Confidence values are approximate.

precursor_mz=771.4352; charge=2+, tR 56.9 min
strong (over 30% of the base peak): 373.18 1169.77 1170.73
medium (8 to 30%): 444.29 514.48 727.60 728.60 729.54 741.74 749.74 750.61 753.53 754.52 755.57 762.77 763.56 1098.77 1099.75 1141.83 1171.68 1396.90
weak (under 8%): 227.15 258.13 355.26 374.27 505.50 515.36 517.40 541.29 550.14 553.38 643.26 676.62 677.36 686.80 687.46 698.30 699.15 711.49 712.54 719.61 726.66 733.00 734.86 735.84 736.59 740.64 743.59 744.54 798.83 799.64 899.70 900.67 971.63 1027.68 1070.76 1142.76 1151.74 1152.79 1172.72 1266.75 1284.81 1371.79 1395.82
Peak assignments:
m/z 373.18: y3
m/z 444.29: y4
m/z 744.54: y7
m/z 971.63: y9
m/z 1284.81: y12
m/z 1371.79: y13
m/z 727.60: b6
m/z 899.70: b8
m/z 1027.68: b9
m/z 514.48: b9^2
m/z 1098.77: b10
m/z 1169.77: b11
m/z 1395.82: b13
m/z 355.26: y3-18
m/z 553.38: b5-18
m/z 1151.74: b11-18
m/z 1070.76: a10
m/z 762.77: precursor-18^2
m/z 374.27: y3 M+1
m/z 900.67: b8 M+1
m/z 1099.75: b10 M+1
m/z 1170.73: b11 M+1
Top hit: [Carbamidomethyl]-ISLSIRATQAAPEK - strong, 85%
PTMs: carbamidomethylation on the N-terminus
Precursor error: -0.9 ppm
Cleavages seen: 10 of 13
Protein match: General stress protein 13 (yugI, P80870)
Residues: 72-85
Residues the ladder does not order: L3-I5, P12-E13

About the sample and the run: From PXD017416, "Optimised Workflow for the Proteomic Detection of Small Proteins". Derived from Bacillus subtilis subsp. subtilis str. 168. Enzymatic digestion was performed using trypsin. These are CID spectra. Expect fragment mass errors of up to 0.5 m/z.